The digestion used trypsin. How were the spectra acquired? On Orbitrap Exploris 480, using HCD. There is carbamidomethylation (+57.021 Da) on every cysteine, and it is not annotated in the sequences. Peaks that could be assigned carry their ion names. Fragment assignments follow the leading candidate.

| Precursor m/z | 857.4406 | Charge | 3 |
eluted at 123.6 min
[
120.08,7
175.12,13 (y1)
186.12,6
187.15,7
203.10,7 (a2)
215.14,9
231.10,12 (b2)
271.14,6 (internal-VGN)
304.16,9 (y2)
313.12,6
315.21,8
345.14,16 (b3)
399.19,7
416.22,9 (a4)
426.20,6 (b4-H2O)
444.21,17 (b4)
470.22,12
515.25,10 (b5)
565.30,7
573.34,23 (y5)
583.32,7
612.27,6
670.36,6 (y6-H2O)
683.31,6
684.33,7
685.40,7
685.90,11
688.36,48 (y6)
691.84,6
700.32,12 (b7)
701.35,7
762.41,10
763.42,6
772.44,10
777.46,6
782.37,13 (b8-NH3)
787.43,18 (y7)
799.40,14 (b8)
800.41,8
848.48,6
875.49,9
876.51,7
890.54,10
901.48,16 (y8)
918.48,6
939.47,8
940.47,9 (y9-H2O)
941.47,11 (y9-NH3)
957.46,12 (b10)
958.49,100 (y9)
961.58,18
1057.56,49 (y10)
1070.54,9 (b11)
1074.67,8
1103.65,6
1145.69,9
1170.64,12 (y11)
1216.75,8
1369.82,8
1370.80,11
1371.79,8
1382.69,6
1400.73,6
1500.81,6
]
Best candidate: TENVANAVSAIENSLVGNVN[Deamidated]GLVER
P(correct): 99%
Modifications: deamidation on N20 | Chemical formula: C107H180N32O41 | Mass error: +0.6 ppm | Bond coverage: 17 of 24 | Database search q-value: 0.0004 | Measured neutral mass: 2569.300 Da | Order not fixed by the main ion series: T1-E2, N6-A7, S9-A10, E12-S14, G21-V23